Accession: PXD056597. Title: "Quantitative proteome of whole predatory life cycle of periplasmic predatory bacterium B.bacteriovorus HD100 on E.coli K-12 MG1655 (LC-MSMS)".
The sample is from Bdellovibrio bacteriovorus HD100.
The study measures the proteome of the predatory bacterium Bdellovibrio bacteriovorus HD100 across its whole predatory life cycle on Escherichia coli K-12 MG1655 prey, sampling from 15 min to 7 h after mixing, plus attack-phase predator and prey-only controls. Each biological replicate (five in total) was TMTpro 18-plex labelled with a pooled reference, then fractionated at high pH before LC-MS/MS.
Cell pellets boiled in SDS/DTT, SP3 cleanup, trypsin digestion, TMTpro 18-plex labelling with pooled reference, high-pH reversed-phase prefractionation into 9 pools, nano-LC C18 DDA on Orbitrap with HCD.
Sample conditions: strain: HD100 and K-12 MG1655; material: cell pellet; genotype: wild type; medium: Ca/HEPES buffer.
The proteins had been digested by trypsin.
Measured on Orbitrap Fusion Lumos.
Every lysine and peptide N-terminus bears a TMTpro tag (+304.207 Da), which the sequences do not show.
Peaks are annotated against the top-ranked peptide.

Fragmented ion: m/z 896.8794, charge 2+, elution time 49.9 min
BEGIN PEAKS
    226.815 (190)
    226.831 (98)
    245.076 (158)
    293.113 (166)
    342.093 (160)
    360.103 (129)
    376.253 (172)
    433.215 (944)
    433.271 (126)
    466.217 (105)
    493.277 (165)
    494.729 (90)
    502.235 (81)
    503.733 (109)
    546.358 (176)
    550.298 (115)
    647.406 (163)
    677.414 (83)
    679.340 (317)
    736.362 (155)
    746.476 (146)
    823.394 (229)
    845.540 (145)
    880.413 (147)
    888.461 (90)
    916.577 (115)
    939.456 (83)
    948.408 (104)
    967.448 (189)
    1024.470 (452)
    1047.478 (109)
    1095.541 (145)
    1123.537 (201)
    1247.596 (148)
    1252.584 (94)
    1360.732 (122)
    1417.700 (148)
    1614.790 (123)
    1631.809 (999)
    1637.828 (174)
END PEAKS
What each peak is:
mz,ion
293.11,y2-18
342.09,EDD-18 internal
360.10,EDD internal
493.28,b2
550.30,b3
679.34,b4
736.36,b5
823.39,b6
880.41,b7
939.46,a8
967.45,b8
1024.47,b9
1095.54,a10
1123.54,b10
1252.58,b11
Assignment: GMGEGSGSGVEDDEY
How sure: high, 99%
Alternatives: none
Modifications: only the fixed ones | Chemical formula: C66[13C]7H110N16[15N]2O32S | Mass error: +0.7 ppm | Backbone bonds with an ion: 10 of 14 | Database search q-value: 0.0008 | Source protein: Uncharacterized protein (Bd2092, Q6MLC1) | Position in protein: 284-298 | Measured neutral mass: 1791.744 Da | Residues whose order the peaks leave open: G1-M2, D12-Y15